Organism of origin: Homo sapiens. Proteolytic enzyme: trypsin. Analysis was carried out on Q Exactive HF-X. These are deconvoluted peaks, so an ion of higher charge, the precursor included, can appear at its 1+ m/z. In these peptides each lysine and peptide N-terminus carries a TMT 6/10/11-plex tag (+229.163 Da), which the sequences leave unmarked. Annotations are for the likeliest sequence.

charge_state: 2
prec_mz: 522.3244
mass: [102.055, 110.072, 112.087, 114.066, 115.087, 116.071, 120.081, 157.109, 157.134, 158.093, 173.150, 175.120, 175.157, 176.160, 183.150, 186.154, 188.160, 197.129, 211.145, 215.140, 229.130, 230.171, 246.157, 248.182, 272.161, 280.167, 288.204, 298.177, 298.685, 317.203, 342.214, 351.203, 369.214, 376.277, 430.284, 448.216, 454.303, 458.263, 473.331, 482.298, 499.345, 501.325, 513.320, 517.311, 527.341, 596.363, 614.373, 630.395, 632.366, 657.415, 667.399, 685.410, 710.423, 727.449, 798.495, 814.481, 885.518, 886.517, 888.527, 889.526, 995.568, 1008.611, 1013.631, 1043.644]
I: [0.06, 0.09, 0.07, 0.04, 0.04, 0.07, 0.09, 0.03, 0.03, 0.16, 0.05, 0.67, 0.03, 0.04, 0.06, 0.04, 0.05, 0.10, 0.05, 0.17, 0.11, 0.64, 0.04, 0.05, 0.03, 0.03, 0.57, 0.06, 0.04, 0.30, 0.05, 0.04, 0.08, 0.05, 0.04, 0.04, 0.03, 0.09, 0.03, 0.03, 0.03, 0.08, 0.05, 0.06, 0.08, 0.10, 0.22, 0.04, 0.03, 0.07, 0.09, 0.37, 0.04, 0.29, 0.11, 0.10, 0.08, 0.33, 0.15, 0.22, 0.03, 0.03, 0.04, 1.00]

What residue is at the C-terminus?
Arginine (R).

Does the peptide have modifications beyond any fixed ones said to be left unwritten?
Modifications to report: none.

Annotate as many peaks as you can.
  175.12 y1
  246.16 y2
  517.31 y5
  630.40 y6
  727.45 y7
  317.20 b1
  527.34 b3
  614.37 b4
  685.41 b5
  798.50 b6
  157.11 y1-H2O
  158.09 y1-NH3
  229.13 y2-NH3
  342.21 y3-NH3
  710.42 y7-NH3
  596.36 b4-H2O
  667.40 b5-H2O
  499.35 a3
  657.42 a5
  513.32 prec-H2O++
  1043.64 prec
  272.16 internal LSA
  280.17 internal PLS-H2O
  298.18 internal PLS
  369.21 internal PLSA
  482.30 internal PLSAL
  112.09 imm. R-NH3
  230.17 intact tag

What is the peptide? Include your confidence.
  SPLSALAR [99%]

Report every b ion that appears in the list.
b1, b3, b4, b5 and b6.